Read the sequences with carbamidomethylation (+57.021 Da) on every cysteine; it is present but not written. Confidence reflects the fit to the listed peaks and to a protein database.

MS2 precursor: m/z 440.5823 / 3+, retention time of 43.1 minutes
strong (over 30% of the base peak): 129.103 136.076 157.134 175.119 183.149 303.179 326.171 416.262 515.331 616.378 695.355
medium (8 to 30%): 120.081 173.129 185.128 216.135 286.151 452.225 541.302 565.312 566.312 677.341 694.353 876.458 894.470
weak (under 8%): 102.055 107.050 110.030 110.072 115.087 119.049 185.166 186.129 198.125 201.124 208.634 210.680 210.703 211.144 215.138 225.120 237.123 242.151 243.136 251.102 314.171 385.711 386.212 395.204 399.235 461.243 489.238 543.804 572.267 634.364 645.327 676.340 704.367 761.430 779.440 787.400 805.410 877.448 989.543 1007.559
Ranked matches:
#1 SKPIDYTVLQR: 99%
Mods: none | Molecular formula: C59H98N16O18 | Precursor error: +0.4 ppm | Intensity explained: 61% | Bonds covered: 9 of 10 | Protein's organism: Clostridioides difficile | Order taken from the database: S1-K2
Marked peaks: 416.26 (y3), 515.33 (y4), 136.08 (imm(Y)), 326.17 (int PID), 183.15 (int PI-CO), 175.12 (y1), 303.18 (y2), 616.38 (y5), 541.30 (b5), 876.46 (y7-H2O), 216.14 (b2), 286.15 (y2-NH3), 173.13 (int TV-CO), 894.47 (y7), 779.44 (y6), 211.14 (int PI), 242.15 (int LQ), 399.24 (y3-NH3), 761.43 (y6-H2O), 489.24 (int PIDY), 787.40 (b7-H2O), 989.54 (y8-H2O), 208.63 (y3++), 805.41 (b7), 198.13 (b2-H2O), 704.37 (b6), 201.12 (int TV), 877.45 (y7-NH3), 543.80 (y9-H2O++), 1007.56 (y8)
Probable second peptide in the scan: ALELGGYR, 2+, precursor 439.74. Ions: 185.13 (b2), 314.17 (b3), 395.20 (y3), 452.23 (y4), 565.31 (y5), 694.35 (y6)

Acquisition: The sample was taken from Clostridioides difficile 630. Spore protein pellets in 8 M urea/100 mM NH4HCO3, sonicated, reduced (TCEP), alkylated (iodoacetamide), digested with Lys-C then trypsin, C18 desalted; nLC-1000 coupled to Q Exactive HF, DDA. Proteins were subjected to digestion with trypsin. MS2 spectra: HCD, acquired on Q Exactive HF.